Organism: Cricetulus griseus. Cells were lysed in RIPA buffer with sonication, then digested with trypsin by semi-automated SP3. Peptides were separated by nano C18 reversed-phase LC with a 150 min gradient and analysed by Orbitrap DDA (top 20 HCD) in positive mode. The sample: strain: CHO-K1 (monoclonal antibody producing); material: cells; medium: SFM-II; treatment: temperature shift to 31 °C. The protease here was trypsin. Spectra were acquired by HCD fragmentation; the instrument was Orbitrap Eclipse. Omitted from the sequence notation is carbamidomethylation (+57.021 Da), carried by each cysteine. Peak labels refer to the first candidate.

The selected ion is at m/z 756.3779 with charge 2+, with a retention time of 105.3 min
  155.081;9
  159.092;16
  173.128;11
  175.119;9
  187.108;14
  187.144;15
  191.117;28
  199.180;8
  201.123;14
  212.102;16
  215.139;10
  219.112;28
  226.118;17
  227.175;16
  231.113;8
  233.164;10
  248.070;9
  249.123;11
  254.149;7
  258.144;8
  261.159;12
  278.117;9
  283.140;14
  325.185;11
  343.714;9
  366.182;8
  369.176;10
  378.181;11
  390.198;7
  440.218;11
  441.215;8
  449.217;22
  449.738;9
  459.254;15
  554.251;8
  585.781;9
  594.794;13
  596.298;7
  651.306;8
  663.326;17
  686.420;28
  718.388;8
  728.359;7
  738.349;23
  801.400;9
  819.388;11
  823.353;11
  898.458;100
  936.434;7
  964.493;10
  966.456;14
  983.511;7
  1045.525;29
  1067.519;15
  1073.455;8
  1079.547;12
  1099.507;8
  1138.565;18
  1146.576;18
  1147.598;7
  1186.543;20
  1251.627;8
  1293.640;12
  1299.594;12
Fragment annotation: 191.117 (a2); 219.112 (b2); 325.185 (int PNI); 366.182 (b3); 441.215 (y8-NH3++); 449.217 (b4-H2O); 449.738 (y8++); 459.254 (y4); 554.251 (int PNIDN); 651.306 (int PNIDNP); 801.400 (y7); 898.458 (y8); 1045.525 (y9); 1146.576 (y10); 1293.640 (y11)
Best hit: AFFTFPNIDNPTK
Probability: 0.99
Theoretical neutral mass: 1510.7456 Da; Bond coverage: 6 of 12; Observed mass: 1510.741 Da; Cleavage: one end was not made by the enzyme; Stretches of unproven order: A1-F2, N7-D9, N10-K13